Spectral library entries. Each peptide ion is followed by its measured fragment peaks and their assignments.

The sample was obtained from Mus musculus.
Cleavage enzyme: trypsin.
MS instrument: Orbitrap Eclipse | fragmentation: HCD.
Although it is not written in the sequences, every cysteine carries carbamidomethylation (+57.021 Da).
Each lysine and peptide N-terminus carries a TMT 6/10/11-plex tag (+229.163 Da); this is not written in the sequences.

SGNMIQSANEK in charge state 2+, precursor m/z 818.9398
172.071 3 int. GN
173.149 5
175.156 3
176.159 7
181.571 4
181.578 2
186.153 8
188.159 13
216.098 2 int. QS
229.167 2
230.170 100 whole tag
248.181 7
259.104 2
272.171 2
273.212 2
289.207 7 a1
303.112 3 int. GNM
313.244 3
317.202 13 b1
329.181 2 int. IQS
331.218 3
346.228 4 a2
350.194 3
359.213 4
374.223 9 b2
376.275 22 y1
382.167 5
391.250 2
417.265 2
443.245 5
460.271 18 a3
487.308 2 y2-H2O
488.266 51 b3
489.250 4
505.318 6 y2
528.298 2
543.308 4
591.312 36 a4
619.306 37 b4
619.361 7 y3
686.451 2
687.369 3
687.453 2
690.397 6 y4
692.363 2
704.396 13 a5
732.390 17 b5
749.417 4
777.430 8 y5
832.454 4 a6
860.448 14 b6
887.477 2 y6-H2O
888.461 3 y6-NH3
905.488 6 y6
919.484 3 a7
929.469 3 b7-H2O
947.480 6 b7
990.522 2 a8
1018.516 2 b8
1132.561 2 b9
1261.603 2 b10
1464.733 2
1478.750 2
1481.759 2
ID confidence: confident, 99%

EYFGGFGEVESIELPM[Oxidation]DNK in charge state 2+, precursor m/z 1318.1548
120.081 5 immonium F
136.076 3 immonium Y
173.128 3
173.149 6
176.159 4
181.574 12
183.149 3 int. LP-CO
186.153 7
187.071 4 int. GE
188.159 8
198.087 5
211.144 3 int. LP
214.107 3
230.170 100 whole tag
248.180 4
273.212 5
287.191 3
301.243 3
313.243 3
331.218 29 a1
342.166 4
358.265 4 y1-H2O
359.213 57 b1
376.276 23 y1
386.260 11
411.187 8
429.198 3
430.286 6
433.297 3
444.301 3
472.297 7
485.328 11
490.318 36 y2
494.281 14 a2
522.276 30 b2
577.351 5
584.397 7
585.380 3
586.384 3
605.345 7 y3
641.349 10 a3
664.382 7
669.344 15 b3
688.382 4 y4-CH4SO
726.366 12 b4
732.468 3
755.392 3 a5
757.404 5
777.466 5
783.387 15 b5
785.435 30 y5-CH4SO
890.543 4
898.520 5 y6-CH4SO
902.460 9 a6
930.454 8 b6
987.476 8 b7
1088.525 7 a8
1116.519 20 b8
1215.588 6 b9
1344.629 6 b10
1345.631 7 b10 13C
1414.652 4
1431.659 4 b11
1432.663 6 b11 13C
ID confidence: confident, 99%

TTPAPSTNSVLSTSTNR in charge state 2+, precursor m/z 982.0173
116.071 4
141.102 6
157.097 5
158.092 6 y1-NH3
167.081 6
169.097 7
171.076 6
171.113 4
173.149 12
175.119 20 y1
175.156 6
176.159 14
181.572 13
185.092 10
186.153 10
188.159 14
189.087 5
216.098 5
230.170 100 whole tag
248.180 10
250.118 6
255.108 6
259.196 5
268.129 12
272.135 12 y2-NH3
285.119 7 int. STN-H2O
287.191 15
289.162 6 y2
301.151 4 int. NSV
303.130 7 int. STN
303.223 37 a1
313.207 7
330.234 4
331.218 51 b1
339.166 4
344.213 4
356.156 5
360.244 8
370.229 4
382.172 6
388.239 16
390.209 4 y3
400.182 10 int. PSTN
404.270 21 a2
414.255 10 b2-H2O
432.265 29 b2
469.204 11
477.241 5 y4
485.291 5
487.214 9 int. PSTNS
528.334 4
541.261 4
550.261 4
568.272 7 int. PAPSTN
572.360 14 a4
578.289 4 y5
586.283 4 int. PSTNSV
600.355 26 b4
665.321 5 y6
778.405 4 y7
964.505 5 y9
1363.678 5 y13
1364.681 10
1532.771 10
ID confidence: confident, 99%

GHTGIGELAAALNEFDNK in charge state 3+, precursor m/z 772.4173
110.071 18 immonium H
120.081 28 immonium F
133.043 7
136.076 13
158.092 8
175.119 46
181.574 10
230.170 100 whole tag
233.165 7
248.181 48
288.203 7
291.664 11 b4(2+)
305.161 16
322.187 8
334.208 16
348.206 8 b5(2+)
349.244 13
363.097 11
376.276 28 y1
376.716 20 b6(2+)
377.239 18
424.251 11 b2
427.240 15
429.266 7
435.271 74
441.238 74 b7(2+)
463.308 17
483.782 11
490.319 27 y2
497.780 41 b8(2+)
506.281 22
533.298 25 b9(2+)
558.309 11
568.817 9 b10(2+)
582.320 15 b4
605.346 14 y3
607.329 10
630.330 11
635.324 46
637.331 7
695.403 11 b5
713.403 7
748.408 37
752.417 17
763.879 8
786.420 14
797.361 8
880.445 8
881.465 23 b7
887.445 7
908.439 13
910.445 21
995.492 10 y6
1039.487 19
1110.497 98
1168.530 26
1223.581 16
1315.597 22
1369.610 10
1372.621 13
1386.635 35
1387.634 42
1389.644 37
1390.642 41
ID confidence: confident, 98%

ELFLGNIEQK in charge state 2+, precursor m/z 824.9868
110.071 9
120.081 6 immonium F
136.076 3
172.072 3 int. GN
173.149 6
175.119 5
175.156 2
176.159 5
181.572 4
186.153 7
188.159 8
229.167 3
230.170 100 whole tag
233.165 5 int. LF-CO
240.134 2
248.181 7
261.160 5 int. LF
273.212 3
285.156 5 int. LGN
313.244 3
331.218 29 a1
358.229 2
359.213 73 b1
376.276 30 y1
444.302 19 a2
471.313 2
472.297 56 b2
486.324 2 y2-H2O
487.308 7 y2-NH3
504.334 24 y2
528.281 2
591.370 19 a3
615.366 5 y3-H2O
619.365 53 b3
633.377 19 y3
643.361 3
704.454 6 a4
732.449 20 b4
746.461 8 y4
789.470 17 b5
816.473 3 precursor-NH3(2+)
843.477 2 y5-NH3
858.491 4
860.503 7 y5
875.518 9 a6
900.498 2 y6-NH3
903.513 30 b6
904.501 5
917.525 25 y6
988.603 5 a7
1016.597 10 b7
1030.608 13 y7
1145.640 10 b8
1177.677 10 y8
1273.701 4 b9
1290.759 7 y9
1291.709 3
1419.802 3
1474.812 2
1476.827 2
1490.838 6
1491.838 8
1493.848 7
1494.846 8
ID confidence: confident, 99%

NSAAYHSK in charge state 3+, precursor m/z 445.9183
110.071 100 immonium H
110.076 1
119.049 4
120.081 2
136.076 57 immonium Y
156.077 2
166.061 2
173.150 3
175.119 2
176.160 2
186.153 3
188.160 2
197.103 1 int. HS-CO
202.129 2
215.634 2
225.098 5 int. HS
228.113 2
230.170 46 whole tag
247.197 2
248.181 3
273.135 3 int. YH-CO
284.103 3
291.682 8 y3-H2O(2+)
300.687 9 y3(2+)
301.130 5 int. YH
308.192 2
309.189 2
316.218 5 a1
331.254 2
339.234 1
344.213 21 b1
367.229 6
376.276 29 y1
401.235 1
403.250 17 a2
413.235 7 b2-H2O
431.245 57 b2
433.297 1
456.277 2
457.261 2
459.313 1
462.305 2
463.308 95 y2
466.298 2
472.272 4
473.292 10
474.288 28 a3
481.272 2
484.272 8 b3-H2O
485.256 2 b3-NH3
492.266 2
501.279 2
501.299 1
502.282 95 b3
528.298 1
537.335 1
545.325 25 a4
556.293 2 b4-NH3
573.320 86 b4
582.357 5 y3-H2O
600.367 15 y3
708.388 16 a5
736.383 15 b5
763.430 2 y4
ID confidence: confident, 99%